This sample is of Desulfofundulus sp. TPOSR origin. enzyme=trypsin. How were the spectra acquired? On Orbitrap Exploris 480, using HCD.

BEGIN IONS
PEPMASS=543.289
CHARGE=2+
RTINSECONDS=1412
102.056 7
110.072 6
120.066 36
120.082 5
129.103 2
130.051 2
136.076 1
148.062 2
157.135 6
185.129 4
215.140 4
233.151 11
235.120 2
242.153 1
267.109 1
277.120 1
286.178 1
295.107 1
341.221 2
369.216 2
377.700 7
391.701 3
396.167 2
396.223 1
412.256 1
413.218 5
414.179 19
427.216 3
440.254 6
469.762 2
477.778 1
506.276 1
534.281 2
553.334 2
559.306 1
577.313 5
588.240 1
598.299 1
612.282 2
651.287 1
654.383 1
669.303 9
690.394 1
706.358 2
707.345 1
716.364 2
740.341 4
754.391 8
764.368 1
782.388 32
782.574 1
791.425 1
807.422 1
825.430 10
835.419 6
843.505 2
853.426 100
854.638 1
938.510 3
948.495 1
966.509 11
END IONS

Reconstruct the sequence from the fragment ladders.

For precursor m/z 543.289 and charge 2+: neutral mass 1084.563 Da.

b series read N-terminus first; origin at a proton (1.007):
b2 277.120: +276.113 = tentatively E + F, order unknown
b3 414.179: +137.059 = H
b5 612.282: +198.103 = tentatively P + T, order unknown
b6 669.303: +57.021 = G
b7 782.388: +113.085 = L/I
b8 853.426: +71.038 = A
b9 966.509: +113.083 = L/I
Gap between the last b ion and the whole peptide (MH+, less water): 101.05 = T

The steps fix {276.113}H{198.103}GLALT, where a mass stands for residues that they leave open. Each L may be isoleucine.

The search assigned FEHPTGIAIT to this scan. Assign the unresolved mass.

FE weighs 276.111, for the gap of 276.113.
PT weighs 198.100, for the gap of 198.103.
Its calculated mass is 1084.555 Da, and the precursor gives 1084.563.

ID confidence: very high, 99%
Assigned peaks:
120.07 y1
233.15 y2
277.12 b2
414.18 b3
612.28 b5
669.30 b6
782.39 b7
391.70 b7^2+
853.43 b8
427.22 b8^2+
966.51 b9
102.06 y1-H2O
215.14 y2-H2O
286.18 y3-H2O
654.38 y7-H2O
396.22 y8-H2O^2+
396.17 b3-H2O
651.29 b6-H2O
835.42 b8-H2O
948.50 b9-H2O
754.39 a7
825.43 a8
938.51 a9
534.28 precursor-H2O^2+
157.14 internal-IA-CO
185.13 internal-IA
235.12 internal-HP
242.15 internal-GIA
267.11 internal-EH
369.22 internal-PTGI
440.25 internal-PTGIA
553.33 internal-PTGIAI
110.07 immonium H
120.08 immonium F